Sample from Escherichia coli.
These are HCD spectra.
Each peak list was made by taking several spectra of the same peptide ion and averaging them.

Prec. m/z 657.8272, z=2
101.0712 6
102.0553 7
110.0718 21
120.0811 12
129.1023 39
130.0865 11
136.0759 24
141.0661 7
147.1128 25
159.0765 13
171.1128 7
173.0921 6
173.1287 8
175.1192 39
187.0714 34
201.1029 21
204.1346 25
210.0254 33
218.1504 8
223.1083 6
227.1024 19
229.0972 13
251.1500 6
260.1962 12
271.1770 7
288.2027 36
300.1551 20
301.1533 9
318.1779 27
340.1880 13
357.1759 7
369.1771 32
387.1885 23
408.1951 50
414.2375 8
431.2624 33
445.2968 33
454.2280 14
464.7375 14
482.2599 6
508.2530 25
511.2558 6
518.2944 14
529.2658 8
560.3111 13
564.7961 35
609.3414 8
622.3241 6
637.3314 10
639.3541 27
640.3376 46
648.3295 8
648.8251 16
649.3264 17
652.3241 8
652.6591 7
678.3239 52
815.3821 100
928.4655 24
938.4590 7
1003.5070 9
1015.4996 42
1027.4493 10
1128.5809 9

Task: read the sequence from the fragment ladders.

Precursor m/z 657.8272, charge 2+, neutral mass 1313.640 Da.

y ions read from the C-terminal end; the starting point is water plus a proton (19.018):
y1 175.1192: +156.1014 = R
y2 288.2027: +113.0835 = L/I
y4 518.2944: +230.0917 = a gap that fits E + T, or M + V (order open)
y? 678.3239: +160.0295 = a gap that fits C + G (order open)
y? 815.3821: +137.0582 = H
y? 928.4655: +113.0834 = L/I
y? 1015.4996: +87.0341 = S
y? 1128.5809: +113.0813 = L/I
What remains between the final y ion and the whole peptide (MH+)? 186.07 = a gap that fits W, or A + D, or E + G (order open)

From the N-terminus, the b series, with one proton (1.007) as its origin:
b? 187.0714: +186.0641 = a gap that fits W, or A + D, or E + G (order open)
b? 300.1551: +113.0837 = L/I
b? 387.1885: +87.0334 = S
b? 637.3314: +250.1429 = a gap that fits H + L/I (order open)
b? 1027.4493: +390.1179 = residues not identified by this step
What is left from the last b ion to MH+ less water: 269.19 = a gap that fits L/I + R (order open)

Combined: [gap 186.0641]LSLH[gap 160.0295][gap 230.0917]LR. These steps give only the mass of each gap. I and L are not distinguished.

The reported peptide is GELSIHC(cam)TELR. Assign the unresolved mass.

186.0641: GE, 186.064 by calculation
160.0295: C(cam), 160.031 by calculation
230.0917: TE, 230.090 by calculation
Total: 1313.640 Da calculated, 1313.640 Da from the precursor.

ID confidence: 99%
Peaks accounted for:
175.12 y1
288.20 y2
518.29 y4
678.32 y5
815.38 y6
408.20 y6++
928.47 y7
464.74 y7++
1015.50 y8
508.25 y8++
1128.58 y9
564.80 y9++
187.07 b2
300.16 b3
387.19 b4
637.33 b6
1027.45 b9
271.18 y2-NH3
369.18 b4-H2O
482.26 b5-H2O
159.08 a2
609.34 a6
648.83 parent-H2O++
251.15 int. IH
102.06 imm. E
110.07 imm. H
301.15 b3 isotope
649.33 parent-H2O++ isotope